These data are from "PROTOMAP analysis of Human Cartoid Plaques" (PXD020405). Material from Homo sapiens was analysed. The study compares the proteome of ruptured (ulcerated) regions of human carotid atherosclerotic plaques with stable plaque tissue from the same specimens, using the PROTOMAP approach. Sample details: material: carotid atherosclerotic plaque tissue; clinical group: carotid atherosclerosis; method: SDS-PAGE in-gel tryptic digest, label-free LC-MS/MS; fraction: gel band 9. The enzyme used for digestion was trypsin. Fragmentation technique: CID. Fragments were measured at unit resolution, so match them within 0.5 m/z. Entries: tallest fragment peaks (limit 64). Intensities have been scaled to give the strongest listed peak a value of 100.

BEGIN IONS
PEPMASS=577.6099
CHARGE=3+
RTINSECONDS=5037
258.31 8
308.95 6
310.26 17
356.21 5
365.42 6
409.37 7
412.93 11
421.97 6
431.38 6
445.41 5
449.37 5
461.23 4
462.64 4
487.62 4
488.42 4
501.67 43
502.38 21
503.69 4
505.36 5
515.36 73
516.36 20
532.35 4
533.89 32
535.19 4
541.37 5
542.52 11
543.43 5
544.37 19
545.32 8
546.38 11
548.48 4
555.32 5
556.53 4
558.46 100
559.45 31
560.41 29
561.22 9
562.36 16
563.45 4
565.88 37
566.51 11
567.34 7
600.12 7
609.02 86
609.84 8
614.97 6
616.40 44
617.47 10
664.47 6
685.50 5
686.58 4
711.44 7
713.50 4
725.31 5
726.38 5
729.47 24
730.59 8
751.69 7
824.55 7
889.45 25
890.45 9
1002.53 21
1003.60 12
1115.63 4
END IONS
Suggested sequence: NPC(pam)QDPYILTPENR
Estimated confidence: outside chance, 35%
Next best: something else, favoured, 65%
Precursor neutral mass: 1729.808 Da
Peak labels: b9^2 at 558.46, b10^2 at 609.02, y4 at 515.36, y5 at 616.40, b8^2 at 501.67, b7 at 889.45, y6 at 729.47, b8 at 1002.53, y4 isotope at 516.36, b8 isotope at 1003.60, y7-18^2 at 412.93, y5 isotope at 617.47, b7 isotope at 890.45, y6 isotope at 730.59, y6-18 at 711.44, y7-18 at 824.55, y6^2 at 365.42, y7^2 at 421.97, b7^2 at 445.41, b6 at 726.38, b9 at 1115.63